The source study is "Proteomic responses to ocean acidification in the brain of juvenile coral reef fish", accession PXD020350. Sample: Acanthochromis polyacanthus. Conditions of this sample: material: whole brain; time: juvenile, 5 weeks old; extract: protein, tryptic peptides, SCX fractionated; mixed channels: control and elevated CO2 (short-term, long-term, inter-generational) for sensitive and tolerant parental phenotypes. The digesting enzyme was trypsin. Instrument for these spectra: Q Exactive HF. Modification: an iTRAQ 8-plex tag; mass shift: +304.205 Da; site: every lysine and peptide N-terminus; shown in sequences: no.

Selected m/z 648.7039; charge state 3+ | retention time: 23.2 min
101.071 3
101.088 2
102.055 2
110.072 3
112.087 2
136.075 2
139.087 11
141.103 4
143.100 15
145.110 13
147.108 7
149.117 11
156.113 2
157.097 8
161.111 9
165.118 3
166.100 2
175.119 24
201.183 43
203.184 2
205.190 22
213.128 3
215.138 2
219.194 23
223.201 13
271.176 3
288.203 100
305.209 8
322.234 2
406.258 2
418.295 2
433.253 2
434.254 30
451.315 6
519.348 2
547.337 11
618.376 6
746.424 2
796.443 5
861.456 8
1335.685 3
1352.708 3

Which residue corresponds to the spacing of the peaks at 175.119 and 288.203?
The residue matching the gap of 113.084 is leucine or isoleucine (L/I), residue mass 113.084.

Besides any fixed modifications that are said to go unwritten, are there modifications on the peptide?
Modifications to report: none.

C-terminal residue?
That is arginine (R).

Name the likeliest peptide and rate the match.
EIAQDFKTDLR
Posterior probability: 99%

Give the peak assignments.
175.119: y1, 288.203: y2, 434.254: b1, 547.337: b2, 618.376: b3, 746.424: b4, 861.456: b5, 271.176: y2-NH3, 406.258: a1, 519.348: a2, 796.443: internal-DFKT, 101.071: Imm-Q, 102.055: Imm-E, 112.087: Imm-R-NH3, 305.209: tag ion

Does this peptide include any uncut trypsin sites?
The peptide has 1, after K7.

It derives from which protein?
Histone H3 (A0A3Q1FNV0), residues 74 to 84 (shared; other genes: 4).